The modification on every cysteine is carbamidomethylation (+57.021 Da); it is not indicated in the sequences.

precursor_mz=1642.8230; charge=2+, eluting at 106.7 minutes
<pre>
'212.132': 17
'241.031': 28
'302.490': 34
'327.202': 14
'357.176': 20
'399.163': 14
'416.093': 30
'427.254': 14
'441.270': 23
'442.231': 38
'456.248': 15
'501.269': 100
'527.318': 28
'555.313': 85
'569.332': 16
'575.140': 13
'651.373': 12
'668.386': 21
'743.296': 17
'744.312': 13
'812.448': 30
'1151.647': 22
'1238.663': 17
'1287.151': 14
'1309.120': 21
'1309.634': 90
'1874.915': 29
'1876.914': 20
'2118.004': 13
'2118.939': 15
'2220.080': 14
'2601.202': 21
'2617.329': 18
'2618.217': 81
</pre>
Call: VVQDLIPWDAGTDSGVTYESPNKPTIPQEK (highly likely)
Modified residues: none; Elemental formula: C146H226N36O50; Monoisotopic mass: 3283.6249 Da; Mass error: +2.0 ppm; Share of listed intensity explained: 47%; Bonds covered: 9 of 29; Source protein: Spondin-1 (SPON1, Q9HCB6); Organism: Homo sapiens; Order taken from the database: V1-Q3, P7-D13, S14-E19, P21-K23, P24-I26, P27-K30
Peaks accounted for: 501.27 y4, 555.31 b5, 442.23 b4, 812.45 y7, 1874.92 y17, 527.32 a5, 1151.65 y10, 668.39 b6, 1309.12 y24++, 357.18 int(QDL), 1238.66 y11, 399.16 int(PWD), 327.20 b3, 651.37 b6-NH3

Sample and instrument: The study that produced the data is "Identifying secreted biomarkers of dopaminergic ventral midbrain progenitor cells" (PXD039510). This sample is of Homo sapiens origin. Secreted proteins from human embryonic stem cell-derived caudal (dopaminergic) and rostral ventral midbrain progenitor cultures were compared by shotgun proteomics to find supernatant biomarkers for quality control of cell therapy products for Parkinson's disease. The two variants differ only by FGF8b addition at day 9 for the caudal condition; global supernatant and extracellular-vesicle enriched fractions were analysed. Experimental condition: method: label-free LC-MS/MS, Q Exactive HF-X. Cleavage enzyme: trypsin. Tandem mass spectra were obtained by HCD.